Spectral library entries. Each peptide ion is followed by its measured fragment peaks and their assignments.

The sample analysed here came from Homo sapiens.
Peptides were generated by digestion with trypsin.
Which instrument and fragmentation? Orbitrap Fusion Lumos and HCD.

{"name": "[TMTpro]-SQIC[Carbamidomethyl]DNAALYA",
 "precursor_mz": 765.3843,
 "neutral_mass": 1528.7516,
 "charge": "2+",
 "peaks": [[136.076,20,"imm. Y"],[178.406,24],[178.413,4],[185.056,2],[186.087,1,"internal NA"],[230.077,3,"internal DN"],[230.170,2],[236.092,1],[249.160,7,"internal LY-CO"],[253.118,12,"y(2)+"],[276.065,5,"internal C[Carbamidomethyl]D"],[277.155,3,"internal LY"],[301.114,3,"internal DNA"],[305.214,2,"tag ion"],[317.198,4],[323.225,2],[325.712,3],[345.086,1],[351.709,2],[362.113,1],[372.097,2],[373.081,1],[389.149,1,"internal IC[Carbamidomethyl]D"],[390.108,13,"internal C[Carbamidomethyl]DN"],[392.247,3,"b(1)+"],[397.214,6],[416.123,1],[451.320,3],[454.727,3],[461.145,3,"internal C[Carbamidomethyl]DNA"],[489.238,5],[497.752,2],[502.295,1,"b(2)-H2O+"],[502.743,1],[503.192,1,"internal IC[Carbamidomethyl]DN"],[503.236,1],[511.749,9],[520.305,18,"b(2)+"],[524.757,1],[538.262,5],[538.755,4],[546.766,2],[547.267,100],[560.275,2],[565.363,2],[573.781,1],[574.273,3],[605.395,3,"a(3)+"],[616.364,2,"b(3)-NH3+"],[616.818,1],[632.387,1],[633.390,43,"b(3)+"],[702.412,1],[793.420,13,"b(4)+"],[908.446,18,"b(5)+"],[994.493,1,"a(6)+"],[1022.489,11,"b(6)+"],[1065.531,3,"a(7)+"],[1093.525,12,"b(7)+"],[1136.565,2,"a(8)+"],[1147.537,2,"b(8)-NH3+"],[1164.562,19,"b(8)+"],[1277.647,3,"b(9)+"]]}
Chance of being right: 99%

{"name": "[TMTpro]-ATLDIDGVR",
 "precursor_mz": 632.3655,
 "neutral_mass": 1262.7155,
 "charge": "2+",
 "peaks": [[110.072,2],[122.508,1],[158.093,4,"y(1)-NH3+"],[175.119,20,"y(1)+"],[178.403,1],[178.409,17],[226.119,1],[229.119,1,"internal LD"],[230.170,5],[233.180,2],[257.161,2,"y(2)-NH3+"],[274.188,1,"y(2)+"],[296.172,2],[305.215,3,"tag ion"],[314.182,5,"y(3)-NH3+"],[330.166,1,"internal TLD"],[331.198,2],[331.209,100,"y(3)+"],[348.257,2,"a(1)+"],[376.252,10,"b(1)+"],[409.752,1],[429.210,4,"y(4)-NH3+"],[446.236,3,"y(4)+"],[451.322,1],[477.300,6,"b(2)+"],[542.294,1,"y(5)-NH3+"],[559.320,46,"y(5)+"],[590.384,6,"b(3)+"],[610.354,1],[623.360,3,"p-H2O++"],[657.321,2,"y(6)-NH3+"],[674.348,3,"y(6)+"],[705.411,36,"b(4)+"],[787.432,3,"y(7)+"],[806.385,1],[807.389,3],[818.496,5,"b(5)+"],[888.479,7,"y(8)+"],[915.511,1,"b(6)-H2O+"],[933.522,29,"b(6)+"],[959.516,3],[990.544,13,"b(7)+"],[1016.538,1],[1031.551,3],[1034.560,5],[1061.616,2],[1084.568,2],[1085.562,6],[1088.575,3],[1089.582,3],[1090.583,3],[1091.583,5],[1101.589,16],[1102.587,42],[1103.586,43],[1106.597,29],[1107.600,30],[1108.604,43],[1130.581,2],[1131.581,2],[1132.583,2],[1133.587,2],[1134.591,3],[1137.601,2]]}
Chance of being right: 99%

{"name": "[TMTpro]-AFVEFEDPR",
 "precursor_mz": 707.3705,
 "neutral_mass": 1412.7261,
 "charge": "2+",
 "peaks": [[158.093,1,"y(1)-NH3+"],[175.119,10,"y(1)+"],[178.403,1],[178.410,6],[230.170,2],[254.161,3,"y(2)-H2O+"],[255.145,6,"y(2)-NH3+"],[272.172,100,"y(2)+"],[305.215,1,"tag ion"],[348.257,1,"a(1)+"],[376.252,6,"b(1)+"],[495.326,1,"a(2)+"],[523.321,6,"b(2)+"],[594.394,1,"a(3)+"],[622.389,6,"b(3)+"],[751.431,6,"b(4)+"],[898.499,2,"b(5)+"],[1027.541,3,"b(6)+"],[1142.567,23,"b(7)+"],[1252.595,2],[1253.595,3],[1256.606,2],[1258.613,3]]}
Chance of being right: 99%

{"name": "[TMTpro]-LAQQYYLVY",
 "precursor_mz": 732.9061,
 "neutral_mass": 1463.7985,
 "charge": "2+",
 "peaks": [[110.071,4],[120.081,3],[136.076,95,"imm. Y"],[136.080,2],[156.077,2],[159.092,3],[169.134,4],[178.404,15],[178.411,33],[178.416,2],[182.081,4,"y(1)+"],[185.165,6,"internal LV-CO"],[197.128,4],[200.103,3,"internal AQ"],[213.160,4,"internal LV"],[230.170,3],[240.098,5],[249.160,5,"internal YL-CO"],[253.685,2],[257.125,3,"internal QQ"],[264.134,2],[277.155,4,"internal YL"],[281.150,8,"y(2)+"],[295.203,2],[299.139,6,"internal YY-CO"],[305.215,3,"tag ion"],[309.201,26],[311.135,3],[317.714,16],[327.134,4,"internal YY"],[328.162,2,"internal AQQ"],[330.166,4],[364.717,3],[373.230,40],[390.304,2,"a(1)+"],[417.198,2],[418.299,18,"b(1)+"],[432.251,3],[440.765,3],[451.320,5],[454.762,20],[489.336,26,"b(2)+"],[506.362,3],[617.395,32,"b(3)+"],[634.422,3],[661.387,3],[717.458,5,"a(4)+"],[744.453,3],[745.454,100,"b(4)+"],[748.418,3],[749.421,3],[753.389,2],[864.529,2],[880.522,8,"a(5)+"],[891.491,3,"b(5)-NH3+"],[907.509,2],[908.517,70,"b(5)+"],[934.497,2],[935.499,3],[1043.585,7,"a(6)+"],[1054.556,2,"b(6)-NH3+"],[1071.580,35,"b(6)+"],[1117.602,2],[1184.664,6,"b(7)+"]]}
Chance of being right: 99%